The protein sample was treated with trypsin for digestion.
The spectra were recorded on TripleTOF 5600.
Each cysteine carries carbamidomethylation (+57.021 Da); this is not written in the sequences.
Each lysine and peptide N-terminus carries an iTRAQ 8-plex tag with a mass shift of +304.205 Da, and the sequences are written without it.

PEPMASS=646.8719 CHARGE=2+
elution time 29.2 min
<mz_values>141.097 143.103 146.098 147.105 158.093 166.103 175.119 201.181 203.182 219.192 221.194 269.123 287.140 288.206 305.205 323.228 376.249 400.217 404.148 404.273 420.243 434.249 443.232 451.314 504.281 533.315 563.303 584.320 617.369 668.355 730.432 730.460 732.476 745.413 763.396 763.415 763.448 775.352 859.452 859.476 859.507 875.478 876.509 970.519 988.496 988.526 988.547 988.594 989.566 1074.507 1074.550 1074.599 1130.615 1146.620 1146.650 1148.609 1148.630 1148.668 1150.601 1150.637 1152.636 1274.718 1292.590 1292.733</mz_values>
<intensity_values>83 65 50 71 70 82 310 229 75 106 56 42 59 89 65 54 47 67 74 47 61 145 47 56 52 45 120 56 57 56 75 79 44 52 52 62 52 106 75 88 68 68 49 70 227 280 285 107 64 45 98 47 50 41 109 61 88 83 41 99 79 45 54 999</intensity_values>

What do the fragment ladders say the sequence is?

Precursor: m/z 646.8719; charge: 2+; neutral mass: 1291.729 Da.

y ions in order from the C-terminus, measured from water plus a proton (19.018):
y1 175.119: +156.101 = R
y? 617.369: +442.250 = an open gap
y? 859.476: +242.107 = a gap consistent with E + L/I, or N + Q
Remaining mass between the last y ion and MH+: 433.26 = E with the terminal +304.21

b fragments, read from the N-terminus, starting with one proton (1.007):
b1 434.249: +433.242 = E with the terminal +304.21
b2 563.303: +129.054 = E
b4 763.415: +200.112 = a gap consistent with L/I + S, or T + V
b5 876.509: +113.094 = L/I
Delta (MH+ - H2O - last b): 398.22 = an open gap

Across the two ladders, b 563.303 to the complement of y 617.369: 113.07 = L/I
Across the two ladders, b 763.415 to the complement of y 617.369: 87.04 = S
Across the two ladders, b 876.509 to the complement of y 175.119: 242.12 = a gap consistent with E + L/I, or N + Q

Together the steps give EELSL[242.12 Da]R, with each open stretch written as its mass. I and L are not distinguished.

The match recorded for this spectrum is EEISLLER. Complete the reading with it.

242.12 = LE (calculated 242.127)
The whole peptide comes to 1291.729 Da, against 1291.729 measured.

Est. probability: 99%
Annotation: 158.093 y(1)-NH3; 175.119 y(1); 287.140 y(2)-NH3; 400.217 y(3)-NH3; 434.249 b(1); 563.303 b(2); 617.369 y(5); 730.432 y(6); 745.413 b(4)-H2O; 763.415 b(4); 859.476 y(7); 876.509 b(5); 989.566 b(6); 1292.733 precursor